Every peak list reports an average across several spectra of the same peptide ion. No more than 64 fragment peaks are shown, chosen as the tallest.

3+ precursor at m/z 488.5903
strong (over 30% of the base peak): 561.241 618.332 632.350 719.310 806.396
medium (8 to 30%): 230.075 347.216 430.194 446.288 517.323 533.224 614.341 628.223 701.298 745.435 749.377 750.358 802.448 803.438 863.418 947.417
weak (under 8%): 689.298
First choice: KWDMTGLDAVSLK, very strong, 99%
Calculated mass: 1462.7490 Da
Bond coverage: 8 of 12
Residues whose order the peaks leave open: K1-D3, S11-K13
What each peak is:
y6 632.350
b6 719.310
b4 561.241
y5 517.323
y7 745.435
b6-H2O 701.298
y4 446.288
b3 430.194
y3 347.216
b8 947.417
y8 802.448
y6-H2O 614.341

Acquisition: The origin of the sample is Zea mays. Tandem mass spectra were obtained by CID.